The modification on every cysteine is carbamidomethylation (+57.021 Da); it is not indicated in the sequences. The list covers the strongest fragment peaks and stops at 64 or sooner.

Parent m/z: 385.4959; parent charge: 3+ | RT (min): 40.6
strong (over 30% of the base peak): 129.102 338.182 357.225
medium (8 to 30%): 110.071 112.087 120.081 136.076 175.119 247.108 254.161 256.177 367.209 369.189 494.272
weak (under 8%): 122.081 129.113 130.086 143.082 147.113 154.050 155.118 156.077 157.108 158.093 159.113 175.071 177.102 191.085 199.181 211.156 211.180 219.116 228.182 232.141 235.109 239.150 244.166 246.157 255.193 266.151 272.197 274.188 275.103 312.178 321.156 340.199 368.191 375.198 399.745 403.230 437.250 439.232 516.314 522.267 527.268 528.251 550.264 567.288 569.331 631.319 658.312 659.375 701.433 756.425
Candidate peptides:
- SMDFM(+15.99)NTHR [65%]
- SM(+15.99)DFMNTHR [25%]
Localization is not certain.
Peak assignments for the leading candidate: 110.07: immonium H | 112.09: immonium R-NH3 | 120.08: immonium F | 129.11: immonium R | 157.11: y1-H2O | 158.09: y1-NH3 | 175.12: y1 | 191.09: a2 | 312.18: y2 | 527.27: y4

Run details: Digest: trypsin. Instrument: Orbitrap Exploris 480; fragmentation: HCD.